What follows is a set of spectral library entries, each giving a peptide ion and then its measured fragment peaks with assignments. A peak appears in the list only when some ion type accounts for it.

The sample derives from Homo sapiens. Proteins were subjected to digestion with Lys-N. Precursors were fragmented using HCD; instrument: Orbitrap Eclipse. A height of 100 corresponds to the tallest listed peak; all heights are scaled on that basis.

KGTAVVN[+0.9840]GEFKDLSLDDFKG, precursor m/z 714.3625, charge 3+
mass=120.0807;height=100 imm(F), mass=1004.5134;height=37 b10, mass=857.4257;height=37 b9,
mass=351.2028;height=32 y3, mass=735.8677;height=30 y13(2+), mass=204.1354;height=30 y2,
mass=1009.4999;height=30 y9, mass=728.3871;height=24 b8, mass=624.3188;height=22 b12(2+),
mass=839.4319;height=22 b9-H2O, mass=186.1222;height=20 b2, mass=457.2707;height=17 b5
Probability correct: 95%